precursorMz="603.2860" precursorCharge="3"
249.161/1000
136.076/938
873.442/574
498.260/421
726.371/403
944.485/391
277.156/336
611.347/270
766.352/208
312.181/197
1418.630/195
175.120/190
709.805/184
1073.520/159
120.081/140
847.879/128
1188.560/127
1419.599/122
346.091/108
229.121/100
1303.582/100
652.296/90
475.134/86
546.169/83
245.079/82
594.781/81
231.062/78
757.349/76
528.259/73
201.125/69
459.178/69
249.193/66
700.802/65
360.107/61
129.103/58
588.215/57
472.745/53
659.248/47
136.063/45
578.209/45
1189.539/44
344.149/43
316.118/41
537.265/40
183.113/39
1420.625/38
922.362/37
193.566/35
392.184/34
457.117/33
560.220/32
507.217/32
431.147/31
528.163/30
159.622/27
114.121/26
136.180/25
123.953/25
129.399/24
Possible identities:
1. IYLDDDEAFDIWHR (0.99)
Calculated monoisotopic mass: 1806.8213 Da; Backbone bonds with an ion: 13 of 13; Measured neutral mass: 1806.836 Da; Specificity: one end was not made by the enzyme; Order taken from the database: none
Assigned peaks:
120.081	imm F
136.076	imm Y
175.120	y1
201.125	int. LD-28
229.121	int. LD
231.062	int. DD
245.079	int. DE
249.161	a2
277.156	b2
312.181	y2
316.118	int. DEA
344.149	int. LDD
346.091	int. DDD
360.107	int. DDE
392.184	int. YLD
431.147	int. DDEA
459.178	int. LDDD
472.745	y7(2+)
475.134	int. DDDE
498.260	y3
528.259	y8-18(2+)
537.265	y8(2+)
594.781	y9(2+)
611.347	y4
652.296	y10(2+)
700.802	y11-18(2+)
709.805	y11(2+)
726.371	y5
757.349	y12-18(2+)
766.352	y12(2+)
847.879	y13(2+)
873.442	y6
944.485	y7
1073.520	y8
1188.560	y9
1303.582	y10
1418.630	y11

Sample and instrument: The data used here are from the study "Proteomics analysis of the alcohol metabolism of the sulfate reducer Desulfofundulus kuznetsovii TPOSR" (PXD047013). Source organism: Desulfofundulus sp. TPOSR. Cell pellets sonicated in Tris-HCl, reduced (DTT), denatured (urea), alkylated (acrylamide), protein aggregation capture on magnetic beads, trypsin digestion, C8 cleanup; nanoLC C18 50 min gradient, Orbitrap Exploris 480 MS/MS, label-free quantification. The sample: strain: TPOSR (DSM 110707); genome: GCF_011393055.1; material: cells; treatment: methanol (20 mM) as electron donor; time: mid-exponential phase. The digest was prepared with trypsin. Run on Orbitrap Exploris 480, fragmented with HCD.